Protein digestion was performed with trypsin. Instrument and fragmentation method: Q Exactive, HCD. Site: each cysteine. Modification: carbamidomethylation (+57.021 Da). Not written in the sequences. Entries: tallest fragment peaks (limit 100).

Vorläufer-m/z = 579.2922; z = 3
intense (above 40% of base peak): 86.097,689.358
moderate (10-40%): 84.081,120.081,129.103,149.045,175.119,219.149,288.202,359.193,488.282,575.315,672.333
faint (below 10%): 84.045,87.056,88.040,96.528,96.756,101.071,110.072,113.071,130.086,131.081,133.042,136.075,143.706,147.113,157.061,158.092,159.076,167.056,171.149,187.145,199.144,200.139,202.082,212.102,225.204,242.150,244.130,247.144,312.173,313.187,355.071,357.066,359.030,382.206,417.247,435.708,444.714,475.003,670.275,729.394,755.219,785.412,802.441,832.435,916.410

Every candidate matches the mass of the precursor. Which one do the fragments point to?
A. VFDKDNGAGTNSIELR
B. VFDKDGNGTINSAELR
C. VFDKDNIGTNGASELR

B = VFDKDGNGTINSAELR. Ion types: b and y; matched: 4 for A, 8 for B and 6 for C.

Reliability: confident
Ion assignments: 84.045 -> imm E-H2O | 84.081 -> imm K-NH3 | 86.097 -> imm L/I | 87.056 -> imm N | 88.040 -> imm D | 120.081 -> imm F | 131.081 -> GT-CO internal | 158.092 -> y1-NH3 | 159.076 -> GT internal | 175.119 -> y1 | 202.082 -> NS internal | 219.149 -> a2 | 244.130 -> DK internal | 247.144 -> b2 | 288.202 -> y2 | 417.247 -> y3 | 488.282 -> y4 | 575.315 -> y5 | 672.333 -> y6-NH3 | 689.358 -> y6 | 785.412 -> y7-NH3 | 802.441 -> y7 | 916.410 -> b9-H2O